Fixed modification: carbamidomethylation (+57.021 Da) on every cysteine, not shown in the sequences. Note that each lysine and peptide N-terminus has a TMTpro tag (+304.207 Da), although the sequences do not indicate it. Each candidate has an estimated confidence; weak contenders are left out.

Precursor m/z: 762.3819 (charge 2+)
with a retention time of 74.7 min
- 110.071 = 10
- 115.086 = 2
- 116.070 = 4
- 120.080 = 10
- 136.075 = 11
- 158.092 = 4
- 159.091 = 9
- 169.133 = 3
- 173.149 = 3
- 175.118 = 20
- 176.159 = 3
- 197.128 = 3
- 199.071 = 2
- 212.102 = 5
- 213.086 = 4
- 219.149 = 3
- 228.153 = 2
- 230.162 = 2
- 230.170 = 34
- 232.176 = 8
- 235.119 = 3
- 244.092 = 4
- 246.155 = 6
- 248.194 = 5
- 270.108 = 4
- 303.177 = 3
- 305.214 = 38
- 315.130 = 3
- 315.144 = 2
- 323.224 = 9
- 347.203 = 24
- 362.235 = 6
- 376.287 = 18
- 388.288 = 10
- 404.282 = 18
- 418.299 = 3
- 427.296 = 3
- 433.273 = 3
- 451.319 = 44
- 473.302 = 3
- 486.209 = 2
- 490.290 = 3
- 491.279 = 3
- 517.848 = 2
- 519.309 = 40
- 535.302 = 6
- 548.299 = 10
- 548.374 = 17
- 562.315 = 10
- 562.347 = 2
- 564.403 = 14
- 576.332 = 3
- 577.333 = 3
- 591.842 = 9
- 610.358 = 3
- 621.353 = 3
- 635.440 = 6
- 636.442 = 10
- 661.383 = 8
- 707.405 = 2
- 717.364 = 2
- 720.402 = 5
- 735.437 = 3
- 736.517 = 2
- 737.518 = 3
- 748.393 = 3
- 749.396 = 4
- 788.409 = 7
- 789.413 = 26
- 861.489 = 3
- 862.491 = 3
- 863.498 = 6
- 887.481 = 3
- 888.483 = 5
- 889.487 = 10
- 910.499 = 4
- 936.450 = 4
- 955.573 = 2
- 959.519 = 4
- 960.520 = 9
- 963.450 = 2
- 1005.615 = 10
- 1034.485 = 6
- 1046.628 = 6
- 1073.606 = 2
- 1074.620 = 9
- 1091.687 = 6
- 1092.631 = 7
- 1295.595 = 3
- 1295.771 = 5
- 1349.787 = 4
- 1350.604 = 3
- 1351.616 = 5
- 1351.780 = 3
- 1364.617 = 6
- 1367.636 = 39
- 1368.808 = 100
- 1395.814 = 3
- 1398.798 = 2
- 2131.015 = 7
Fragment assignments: y1-17 158.09 | imm. W 159.09 | y1 175.12 | y2 246.16 | tag ion 305.21 | y3 347.20 | b1 362.24 | b2 491.28 | b3 562.32 | a4 720.40 | b4 748.39
Peptide: GEAWWGADTAR (highly likely, 90%)
Calculated mass: 1522.7489 Da | Mass error: +0.2 ppm | Intensity explained: 15% | Bond coverage: 7 of 10 | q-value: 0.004 | Protein match: ADP-ribosylation factor-like protein 10 (Arl10, Q9QXJ4) | Protein's organism: Mus musculus | Measured neutral mass: 1522.749 Da | Residues whose order the peaks leave open: W5-D8
Apparently also in the isolation window: VDGPDVALK, 2+, precursor 761.46. Ions: y1 451.32 | b2 519.31 | y2 564.40 | b3 576.33 | y3 635.44 | b5 788.41 | b6 887.48

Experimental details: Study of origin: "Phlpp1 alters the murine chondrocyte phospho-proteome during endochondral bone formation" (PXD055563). In terms of species, the sample is from Mus musculus. The sample: material: chondrocytes; extract: total protein (unenriched); fraction: 01. Proteins were cut into peptides with trypsin. Recorded on Orbitrap Fusion Lumos.